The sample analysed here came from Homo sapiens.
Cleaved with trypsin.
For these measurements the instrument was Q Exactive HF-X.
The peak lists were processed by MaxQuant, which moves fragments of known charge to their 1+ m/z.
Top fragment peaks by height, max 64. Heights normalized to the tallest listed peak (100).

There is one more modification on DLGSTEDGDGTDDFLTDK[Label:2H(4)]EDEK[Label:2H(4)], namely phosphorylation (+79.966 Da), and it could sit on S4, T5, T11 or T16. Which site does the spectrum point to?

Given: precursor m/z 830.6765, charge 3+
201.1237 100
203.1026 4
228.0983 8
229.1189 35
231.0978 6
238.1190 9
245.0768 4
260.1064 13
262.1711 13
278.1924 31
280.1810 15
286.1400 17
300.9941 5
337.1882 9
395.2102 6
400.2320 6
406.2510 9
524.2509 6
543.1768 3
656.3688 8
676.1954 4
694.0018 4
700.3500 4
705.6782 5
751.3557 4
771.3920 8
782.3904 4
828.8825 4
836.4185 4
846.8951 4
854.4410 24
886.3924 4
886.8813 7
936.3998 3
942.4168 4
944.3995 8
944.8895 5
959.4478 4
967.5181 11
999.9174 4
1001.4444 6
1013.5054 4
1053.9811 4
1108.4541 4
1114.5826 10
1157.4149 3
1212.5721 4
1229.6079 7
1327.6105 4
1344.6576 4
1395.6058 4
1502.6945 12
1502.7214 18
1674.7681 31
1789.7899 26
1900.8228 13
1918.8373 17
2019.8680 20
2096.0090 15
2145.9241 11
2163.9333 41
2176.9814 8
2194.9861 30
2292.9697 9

Supporting ion data: y9 at 1212.5721 and y10 at 1327.6105. Fit: T16, not T11. Take y15++ at 886.8813, y16++ at 944.3995 and y10 at 1327.6105: this evidence fits T16 and not T5. The ion evidence from y15++ at 886.8813, y16++ at 944.3995 and y10 at 1327.6105 matches a modified T16 and not a modification on S4. The site is T16: DLGSTEDGDGTDDFLT[Phospho]DK[Label:2H(4)]EDEK[Label:2H(4)].

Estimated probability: 0.99
Peaks accounted for: [(280.1810, "y2"), (395.2102, "y3"), (524.2509, "y4"), (656.3688, "y5"), (771.3920, "y6"), (1212.5721, "y9"), (1327.6105, "y10"), (886.8813, "y15++"), (944.3995, "y16++"), (229.1189, "b2"), (286.1400, "b3"), (262.1711, "y2-H2O"), (854.4410, "y7-H3PO4"), (967.5181, "y8-H3PO4"), (1114.5826, "y9-H3PO4"), (1229.6079, "y10-H3PO4"), (1344.6576, "y11-H3PO4"), (1502.7214, "y13-H3PO4"), (1674.7681, "y15-H3PO4"), (1789.7899, "y16-H3PO4"), (1918.8373, "y17-H3PO4"), (999.9174, "y17-H2O++"), (2019.8680, "y18-H3PO4"), (2163.9333, "y20-H3PO4"), (201.1237, "a2"), (203.1026, "internal TE-CO"), (231.0978, "internal TE"), (245.0768, "internal ED")]